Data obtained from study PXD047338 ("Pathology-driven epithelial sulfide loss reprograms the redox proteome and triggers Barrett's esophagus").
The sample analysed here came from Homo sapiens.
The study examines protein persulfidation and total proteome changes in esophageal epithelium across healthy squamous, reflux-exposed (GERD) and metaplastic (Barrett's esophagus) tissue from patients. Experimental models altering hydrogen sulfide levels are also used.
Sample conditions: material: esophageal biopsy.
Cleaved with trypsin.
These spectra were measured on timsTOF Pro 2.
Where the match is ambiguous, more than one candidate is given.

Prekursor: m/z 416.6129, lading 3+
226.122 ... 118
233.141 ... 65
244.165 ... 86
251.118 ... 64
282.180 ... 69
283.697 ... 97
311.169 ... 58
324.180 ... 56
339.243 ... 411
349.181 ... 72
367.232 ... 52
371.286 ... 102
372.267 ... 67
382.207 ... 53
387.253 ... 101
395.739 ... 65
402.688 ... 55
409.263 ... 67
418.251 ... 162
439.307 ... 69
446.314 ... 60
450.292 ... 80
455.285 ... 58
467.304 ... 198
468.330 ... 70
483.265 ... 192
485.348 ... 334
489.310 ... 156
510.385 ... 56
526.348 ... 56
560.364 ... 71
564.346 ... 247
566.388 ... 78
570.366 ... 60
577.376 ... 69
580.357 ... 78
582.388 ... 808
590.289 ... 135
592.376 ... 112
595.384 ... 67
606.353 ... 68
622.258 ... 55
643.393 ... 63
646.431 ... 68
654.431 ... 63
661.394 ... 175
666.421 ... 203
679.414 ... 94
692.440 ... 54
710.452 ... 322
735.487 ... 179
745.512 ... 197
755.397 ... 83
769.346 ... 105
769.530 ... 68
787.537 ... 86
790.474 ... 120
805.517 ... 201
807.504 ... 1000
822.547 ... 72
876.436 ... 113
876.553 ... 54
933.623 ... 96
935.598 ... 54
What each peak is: y2 (244.165) | APL internal (282.180) | y3 (372.267) | y8-NH3++ (395.739) | y4 (485.348) | PGAPLK internal (564.346) | b6-H2O (577.376) | y5 (582.388) | b6 (595.384) | b7 (666.421) | y7 (710.452) | y8-NH3 (790.474) | y8 (807.504) | b9 (876.553) | y9 (935.598)
Call: AKLKPGAPLKPK
Certainty: 0.99
Modifications: none | Molecular formula: C59H106N16O13 | Calculated mass: 1246.8125 Da | Error: +3.5 ppm | Share of listed intensity explained: 42% | Backbone bonds with an ion: 8 of 11 | From protein: Filamin-B (FLNB, O75369) | Location: 240-251 | Order not shown by the fragments: A1-L3, P11-K12